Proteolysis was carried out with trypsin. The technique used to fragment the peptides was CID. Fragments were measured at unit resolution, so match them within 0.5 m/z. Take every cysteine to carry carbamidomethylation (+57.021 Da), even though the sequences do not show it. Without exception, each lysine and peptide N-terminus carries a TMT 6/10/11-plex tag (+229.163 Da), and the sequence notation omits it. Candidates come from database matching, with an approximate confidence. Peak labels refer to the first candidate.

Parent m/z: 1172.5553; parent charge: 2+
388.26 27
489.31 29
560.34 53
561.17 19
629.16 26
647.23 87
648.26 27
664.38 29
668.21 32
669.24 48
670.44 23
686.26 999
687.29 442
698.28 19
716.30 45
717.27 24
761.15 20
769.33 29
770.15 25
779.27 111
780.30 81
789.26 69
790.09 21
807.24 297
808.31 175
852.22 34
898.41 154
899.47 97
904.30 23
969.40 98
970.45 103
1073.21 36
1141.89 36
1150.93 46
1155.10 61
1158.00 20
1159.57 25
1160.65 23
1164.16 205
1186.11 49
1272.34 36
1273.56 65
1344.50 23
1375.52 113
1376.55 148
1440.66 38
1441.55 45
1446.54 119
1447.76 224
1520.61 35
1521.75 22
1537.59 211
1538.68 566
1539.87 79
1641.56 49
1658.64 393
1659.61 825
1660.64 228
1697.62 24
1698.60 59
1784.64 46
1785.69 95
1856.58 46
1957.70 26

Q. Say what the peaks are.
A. 388.26 -> b2 | 489.31 -> b3 | 560.34 -> b4 | 561.17 -> b4 isotope | 647.23 -> b5 | 648.26 -> b5 isotope | 668.21 -> y7-H2O | 669.24 -> y7-NH3 | 686.26 -> y7 | 687.29 -> y7 isotope | 769.33 -> y16^2 | 779.27 -> a6 | 789.26 -> b6-H2O | 790.09 -> b6-H2O isotope | 807.24 -> b6 | 808.31 -> b6 isotope | 898.41 -> y9 | 899.47 -> y9 isotope | 904.30 -> b7 | 969.40 -> y10 | 1159.57 -> b10 | 1160.65 -> b10 isotope | 1164.16 -> precursor-NH3^2 | 1272.34 -> y13 | 1375.52 -> b12 | 1440.66 -> y15 | 1446.54 -> b13 | 1520.61 -> y16-NH3 | 1521.75 -> y16-NH3 isotope | 1537.59 -> y16 | 1658.64 -> b15 | 1698.60 -> b16-NH3 | 1784.64 -> y18

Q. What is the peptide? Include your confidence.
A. ASTASCPPASSEAPDGPTNAAR - almost certain

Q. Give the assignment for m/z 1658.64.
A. m/z: 1658.64 | Ion: b15 | Description: the first 15 residues (ASTASCPPASSEAPD), charge 1+

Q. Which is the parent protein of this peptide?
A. Membrane-associated phosphatidylinositol transfer protein 1 (Pitpnm1, O35954), residues 663 to 684.

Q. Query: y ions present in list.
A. y7, y9, y10, y13, y15, y16 and y18.